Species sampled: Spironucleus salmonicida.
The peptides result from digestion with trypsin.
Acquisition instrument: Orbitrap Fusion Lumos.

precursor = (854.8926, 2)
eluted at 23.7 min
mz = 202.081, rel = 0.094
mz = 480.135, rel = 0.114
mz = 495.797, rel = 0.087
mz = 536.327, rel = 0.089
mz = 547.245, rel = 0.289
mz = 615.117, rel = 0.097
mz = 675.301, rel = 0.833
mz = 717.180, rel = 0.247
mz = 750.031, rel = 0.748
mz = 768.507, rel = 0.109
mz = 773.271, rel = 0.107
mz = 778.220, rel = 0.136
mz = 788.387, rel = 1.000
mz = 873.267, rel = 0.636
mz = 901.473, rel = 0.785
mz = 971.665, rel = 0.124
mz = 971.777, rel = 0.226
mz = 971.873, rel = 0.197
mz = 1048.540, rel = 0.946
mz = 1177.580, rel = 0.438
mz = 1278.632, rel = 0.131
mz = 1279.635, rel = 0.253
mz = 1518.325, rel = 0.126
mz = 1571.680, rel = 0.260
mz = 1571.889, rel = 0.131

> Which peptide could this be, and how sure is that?
* SNNDTEFIIQENER - 0.99

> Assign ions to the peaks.
202.08: b2; 547.25: y4; 675.30: y5; 788.39: y6; 901.47: y7; 1048.54: y8; 1177.58: y9; 1278.63: y10

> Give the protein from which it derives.
Dynein heavy chain (SS50377_20700, A0A9P8M0H3), residues 677 to 690 (not unique: other genes encoding it, 1).

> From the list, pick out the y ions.
y4, y5, y6, y7, y8, y9 and y10.